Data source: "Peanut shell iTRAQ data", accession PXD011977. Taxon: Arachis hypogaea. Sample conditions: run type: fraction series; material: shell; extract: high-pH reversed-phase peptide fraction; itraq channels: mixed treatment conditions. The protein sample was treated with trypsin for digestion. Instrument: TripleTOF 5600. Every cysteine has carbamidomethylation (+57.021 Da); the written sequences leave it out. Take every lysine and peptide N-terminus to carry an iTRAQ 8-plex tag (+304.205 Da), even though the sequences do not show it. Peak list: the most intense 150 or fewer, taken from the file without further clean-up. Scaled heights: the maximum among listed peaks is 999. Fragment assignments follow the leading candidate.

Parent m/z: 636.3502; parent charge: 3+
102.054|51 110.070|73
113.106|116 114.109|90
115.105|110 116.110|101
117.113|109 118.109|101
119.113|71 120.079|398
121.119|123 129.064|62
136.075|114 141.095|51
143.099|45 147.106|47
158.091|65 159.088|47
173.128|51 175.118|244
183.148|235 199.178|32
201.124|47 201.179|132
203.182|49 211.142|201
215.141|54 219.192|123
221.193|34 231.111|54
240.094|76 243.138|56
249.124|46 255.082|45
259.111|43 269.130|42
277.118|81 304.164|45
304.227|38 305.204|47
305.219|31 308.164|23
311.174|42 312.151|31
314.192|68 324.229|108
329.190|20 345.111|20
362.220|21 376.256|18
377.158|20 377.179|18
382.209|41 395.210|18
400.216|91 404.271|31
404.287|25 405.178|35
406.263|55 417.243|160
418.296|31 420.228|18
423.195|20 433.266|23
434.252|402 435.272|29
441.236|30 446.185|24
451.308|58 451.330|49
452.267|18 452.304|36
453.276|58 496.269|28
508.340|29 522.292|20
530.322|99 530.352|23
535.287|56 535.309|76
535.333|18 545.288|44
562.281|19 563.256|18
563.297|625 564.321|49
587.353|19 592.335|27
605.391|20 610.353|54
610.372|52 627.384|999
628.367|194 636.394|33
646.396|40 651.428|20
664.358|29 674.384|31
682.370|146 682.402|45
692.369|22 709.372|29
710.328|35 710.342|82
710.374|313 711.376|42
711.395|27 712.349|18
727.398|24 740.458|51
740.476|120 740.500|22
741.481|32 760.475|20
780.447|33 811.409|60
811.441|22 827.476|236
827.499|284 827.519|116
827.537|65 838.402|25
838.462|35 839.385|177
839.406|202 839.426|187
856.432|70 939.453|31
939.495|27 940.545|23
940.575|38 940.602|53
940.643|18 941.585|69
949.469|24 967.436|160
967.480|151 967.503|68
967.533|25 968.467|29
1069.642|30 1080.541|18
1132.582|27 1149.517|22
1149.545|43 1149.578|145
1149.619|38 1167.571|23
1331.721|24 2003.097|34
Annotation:
ion	m/z
y1 +R	175.118
y2 +E	304.164
y3 +L	417.243
y4 +I	530.322
y5 +P	627.384
y5²⁺	314.192
y6 +I	740.458
y7 +S	827.499
y8 +L	940.575
b1 +E	434.252
b2 +E	563.297
b3 +F	710.374
b4 +E	839.406
b5 +Q	967.480
b6 +L	1080.541
b7 +S	1167.571
y1-NH3	158.091
y3-NH3	400.216
y5-NH3	610.353
y6-NH3²⁺	362.220
y11-NH3²⁺	664.358
b2-H2O	545.288
b5-H2O	949.469
b7-H2O	1149.578
a1	406.263
a2	535.309
a3	682.370
a4	811.409
LS-CO internal	173.128
IP-CO internal	183.148
LS internal	201.124
IP internal	211.142
EF-CO internal	249.124
EF internal	277.118
IPI internal	324.229
FEQ internal	405.178
imm E	102.054
reporter	113.106
reporter	114.109
reporter	115.105
reporter	116.110
reporter	117.113
reporter	118.109
reporter	119.113
reporter	121.119
b3+i	711.376
Candidate peptides:
- EEFEQLSIPILER (99%)
Chemical formula: C79[13C]7H139N20[15N]O27 | Mass error: -3.5 ppm | Explained intensity: 54% | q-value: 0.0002 | Protein: Uncharacterized protein (Ahy_A07g037359, A0A445CIH8) | Organism: Arachis hypogaea | Neutral mass: 1906.029 Da | Residues whose order the peaks leave open: none